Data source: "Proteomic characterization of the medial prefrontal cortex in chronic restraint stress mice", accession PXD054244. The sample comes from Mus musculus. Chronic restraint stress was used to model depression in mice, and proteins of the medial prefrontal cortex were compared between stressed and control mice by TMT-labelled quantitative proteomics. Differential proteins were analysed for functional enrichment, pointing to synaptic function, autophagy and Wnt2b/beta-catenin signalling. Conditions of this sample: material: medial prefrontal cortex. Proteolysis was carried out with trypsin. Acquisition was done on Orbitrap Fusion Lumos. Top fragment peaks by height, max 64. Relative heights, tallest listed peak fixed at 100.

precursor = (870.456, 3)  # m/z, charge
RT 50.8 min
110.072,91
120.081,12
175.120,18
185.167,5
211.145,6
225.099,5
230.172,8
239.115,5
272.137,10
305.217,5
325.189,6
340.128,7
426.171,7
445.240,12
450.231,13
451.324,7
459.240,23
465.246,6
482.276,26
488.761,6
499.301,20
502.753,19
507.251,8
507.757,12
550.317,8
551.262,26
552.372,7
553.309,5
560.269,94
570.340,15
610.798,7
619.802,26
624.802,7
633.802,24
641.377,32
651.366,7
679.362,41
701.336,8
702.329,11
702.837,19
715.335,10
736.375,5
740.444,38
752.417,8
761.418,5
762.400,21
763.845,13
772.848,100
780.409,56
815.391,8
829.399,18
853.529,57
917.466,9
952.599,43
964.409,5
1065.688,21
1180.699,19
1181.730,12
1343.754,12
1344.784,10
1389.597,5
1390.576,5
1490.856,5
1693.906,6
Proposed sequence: (+304.21)-TGSETHSDFYDIVLVAAPLNR
Assignment confidence: 99%
Elemental formula: C110[13C]7H182N28[15N]2O37
Intensity explained: 82%
Protein: Prenylcysteine oxidase 1 (Pcyox1, Q9CQF9)
Taxon: Mus musculus
Measured neutral mass: 2608.346 Da
Residues whose order the peaks leave open: T1-S3, P18-N20
Peak assignments: 110.07: immonium H; 120.08: immonium F; 175.12: y1; 211.15: internal PL; 225.10: internal HS; 239.12: internal TH; 272.14: y2-17; 305.22: cleaved tag; 325.19: internal PLN; 340.13: internal HSD; 426.17: internal DFY; 450.23: b6-18(2+); 459.24: b6(2+); 482.28: y4-17; 499.30: y4; 502.75: b7(2+); 550.32: b3; 551.26: b8-18(2+); 553.31: y5-17; 560.27: b8(2+); 570.34: y5; 624.80: b9-18(2+); 633.80: b9(2+); 641.38: y6; 651.37: a4; 679.36: b4; 715.34: b10(2+); 740.44: y7; 752.42: a5; 762.40: b5-18; 763.85: b11-18(2+); 772.85: b11(2+); 780.41: b5; 829.40: b12(2+); 853.53: y8; 917.47: b6; 952.60: y9; 1065.69: y10; 1180.70: y11; 1490.86: y13